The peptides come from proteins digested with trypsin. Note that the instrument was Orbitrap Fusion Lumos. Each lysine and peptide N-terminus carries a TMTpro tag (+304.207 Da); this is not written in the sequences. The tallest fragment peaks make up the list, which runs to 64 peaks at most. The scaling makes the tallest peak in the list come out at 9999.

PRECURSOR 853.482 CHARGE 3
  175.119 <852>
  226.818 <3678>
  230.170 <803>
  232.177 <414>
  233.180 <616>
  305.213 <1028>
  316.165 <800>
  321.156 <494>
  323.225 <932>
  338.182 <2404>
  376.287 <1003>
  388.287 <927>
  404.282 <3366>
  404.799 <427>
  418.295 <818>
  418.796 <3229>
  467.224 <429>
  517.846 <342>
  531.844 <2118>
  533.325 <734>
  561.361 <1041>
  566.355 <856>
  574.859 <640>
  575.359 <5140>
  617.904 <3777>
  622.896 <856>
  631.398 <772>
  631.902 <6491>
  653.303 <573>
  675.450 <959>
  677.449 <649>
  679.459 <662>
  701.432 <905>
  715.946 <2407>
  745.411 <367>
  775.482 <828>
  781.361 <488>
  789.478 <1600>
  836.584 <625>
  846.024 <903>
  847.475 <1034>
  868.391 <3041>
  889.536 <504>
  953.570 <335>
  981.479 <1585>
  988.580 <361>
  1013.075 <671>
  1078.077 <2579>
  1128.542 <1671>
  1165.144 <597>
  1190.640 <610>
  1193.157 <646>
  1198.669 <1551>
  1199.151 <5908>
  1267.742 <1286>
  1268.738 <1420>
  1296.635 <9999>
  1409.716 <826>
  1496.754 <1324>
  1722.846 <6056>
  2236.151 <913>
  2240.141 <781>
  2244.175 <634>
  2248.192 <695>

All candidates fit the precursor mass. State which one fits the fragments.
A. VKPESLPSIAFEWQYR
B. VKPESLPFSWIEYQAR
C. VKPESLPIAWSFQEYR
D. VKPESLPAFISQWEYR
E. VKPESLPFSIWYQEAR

VKPESLPAFISQWEYR, candidate D.

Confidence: confident
Peak annotations: y10 = 1296.635; b6++ = 631.902; y14 = 1722.846; b5++ = 575.359; b1 = 404.282; b2++ = 418.796; y6 = 868.391; y15++ = 1078.077; b8++ = 715.946; y2 = 338.182; b4++ = 531.844; y8 = 1128.542; b9++ = 789.478; y7 = 981.479; y12 = 1496.754; prec-H2O+++ = 847.475; whole tag = 305.213; a1 = 376.287; b10++ = 846.024; b5-H2O++ = 566.355; b6-H2O++ = 622.896; y1 = 175.119; y11 = 1409.716; int PAF = 316.165; b2 = 836.584; y4 = 653.303; b11++ = 889.536; y2-NH3 = 321.156; y5 = 781.361; y3 = 467.224; b12++ = 953.570